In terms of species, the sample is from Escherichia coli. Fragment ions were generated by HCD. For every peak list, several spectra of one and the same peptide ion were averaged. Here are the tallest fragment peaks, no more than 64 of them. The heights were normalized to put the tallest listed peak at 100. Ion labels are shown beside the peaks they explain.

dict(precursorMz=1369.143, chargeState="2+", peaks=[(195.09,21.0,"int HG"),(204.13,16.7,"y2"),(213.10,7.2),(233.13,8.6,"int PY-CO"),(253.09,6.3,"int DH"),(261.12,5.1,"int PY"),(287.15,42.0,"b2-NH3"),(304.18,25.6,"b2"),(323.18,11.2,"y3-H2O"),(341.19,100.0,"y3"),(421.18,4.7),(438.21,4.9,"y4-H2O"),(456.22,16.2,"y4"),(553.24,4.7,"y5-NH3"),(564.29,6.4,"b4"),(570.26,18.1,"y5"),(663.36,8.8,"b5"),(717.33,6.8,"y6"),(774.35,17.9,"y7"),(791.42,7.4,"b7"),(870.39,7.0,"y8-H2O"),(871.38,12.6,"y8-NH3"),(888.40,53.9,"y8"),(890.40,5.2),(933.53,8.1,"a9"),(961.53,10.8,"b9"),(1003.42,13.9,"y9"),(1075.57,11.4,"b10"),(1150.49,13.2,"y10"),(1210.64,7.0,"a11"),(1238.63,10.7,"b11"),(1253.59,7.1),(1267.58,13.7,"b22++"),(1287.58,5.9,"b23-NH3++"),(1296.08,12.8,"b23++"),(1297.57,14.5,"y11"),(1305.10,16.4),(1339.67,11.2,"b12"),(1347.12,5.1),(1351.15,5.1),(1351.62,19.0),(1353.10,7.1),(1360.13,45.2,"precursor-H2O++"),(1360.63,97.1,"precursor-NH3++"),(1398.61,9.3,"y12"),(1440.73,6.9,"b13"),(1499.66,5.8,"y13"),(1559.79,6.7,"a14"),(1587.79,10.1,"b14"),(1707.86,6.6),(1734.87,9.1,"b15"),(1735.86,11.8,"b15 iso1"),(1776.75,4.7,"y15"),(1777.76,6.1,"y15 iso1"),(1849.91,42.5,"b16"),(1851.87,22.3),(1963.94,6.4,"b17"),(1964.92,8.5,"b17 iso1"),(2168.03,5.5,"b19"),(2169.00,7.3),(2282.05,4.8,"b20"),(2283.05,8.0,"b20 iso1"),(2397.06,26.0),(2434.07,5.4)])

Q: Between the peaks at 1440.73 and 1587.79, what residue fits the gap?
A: The gap comes to 147.06. The residue that fits is phenylalanine (F), residue mass 147.07.

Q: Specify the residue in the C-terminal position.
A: K, that is, lysine.

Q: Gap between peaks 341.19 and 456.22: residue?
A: The difference is 115.03, which corresponds to aspartate (D), residue mass 115.03.

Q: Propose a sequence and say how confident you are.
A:
1) FRPYVGAGINYTTFFDNGFNDHGK [near certain, 99%]

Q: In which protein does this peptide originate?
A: Outer membrane protein W (ompW, P0A915), residues 117 to 140.

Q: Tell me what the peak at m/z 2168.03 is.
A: m/z 2168.03 represents b19, namely the first 19 residues (FRPYVGAGINYTTFFDNGF), charge 1+.